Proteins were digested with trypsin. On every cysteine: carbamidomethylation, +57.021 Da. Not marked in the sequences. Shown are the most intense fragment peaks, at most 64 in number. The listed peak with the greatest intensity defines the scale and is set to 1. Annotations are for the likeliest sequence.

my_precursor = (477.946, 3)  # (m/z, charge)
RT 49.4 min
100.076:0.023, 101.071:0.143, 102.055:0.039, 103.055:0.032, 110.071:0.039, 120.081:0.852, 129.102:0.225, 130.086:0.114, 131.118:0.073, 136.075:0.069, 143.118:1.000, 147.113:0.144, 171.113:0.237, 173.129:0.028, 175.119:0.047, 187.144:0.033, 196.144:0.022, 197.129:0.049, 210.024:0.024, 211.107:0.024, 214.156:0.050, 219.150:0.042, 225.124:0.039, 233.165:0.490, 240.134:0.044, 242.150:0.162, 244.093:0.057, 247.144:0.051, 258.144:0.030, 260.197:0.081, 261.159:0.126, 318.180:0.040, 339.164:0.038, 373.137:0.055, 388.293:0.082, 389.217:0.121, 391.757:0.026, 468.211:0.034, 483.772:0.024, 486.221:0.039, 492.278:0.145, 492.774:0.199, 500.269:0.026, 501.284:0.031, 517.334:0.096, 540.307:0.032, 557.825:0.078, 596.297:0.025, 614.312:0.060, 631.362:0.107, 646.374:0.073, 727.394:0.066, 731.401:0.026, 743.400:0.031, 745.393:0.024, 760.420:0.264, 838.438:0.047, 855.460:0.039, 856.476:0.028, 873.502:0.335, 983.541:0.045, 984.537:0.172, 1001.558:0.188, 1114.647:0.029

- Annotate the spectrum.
  101.071 = Imm-Q | 102.055 = Imm-E | 120.081 = Imm-F | 129.102 = y1-H2O | 130.086 = y1-NH3 | 143.118 = a2 | 147.113 = y1 | 171.113 = b2 | 214.156 = internal LQ-CO | 219.150 = internal VF-CO | 233.165 = internal FL-CO | 240.134 = internal EK-H2O | 242.150 = internal LQ | 244.093 = internal NE | 247.144 = internal VF | 258.144 = internal EK | 260.197 = y2 | 261.159 = internal FL | 318.180 = b3 | 373.137 = internal NEE | 388.293 = y3 | 389.217 = internal FLQ | 486.221 = internal LNEE | 492.278 = y8-H2O^2 | 492.774 = y8-NH3^2 | 500.269 = internal EEKI | 501.284 = y8^2 | 517.334 = y4 | 557.825 = y9^2 | 631.362 = y10^2 | 646.374 = y5 | 743.400 = y6-NH3 | 760.420 = y6 | 856.476 = y7-NH3 | 873.502 = y7 | 983.541 = y8-H2O | 984.537 = y8-NH3 | 1001.558 = y8 | 1114.647 = y9

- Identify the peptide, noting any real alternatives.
  AVFLQLNEEKIK
P(correct): 0.99

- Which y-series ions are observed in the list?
  y1, y2, y3, y4, y5, y6, y7, y8, y9 and y10.

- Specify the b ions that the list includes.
  b2 and b3.

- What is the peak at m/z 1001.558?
  The annotation at m/z 1001.558 is y8, which stands for the last 8 residues (QLNEEKIK), charge 1+.

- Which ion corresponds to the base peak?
  m/z 143.118, ion a2, the first 2 residues (AV), charge 1+, minus CO.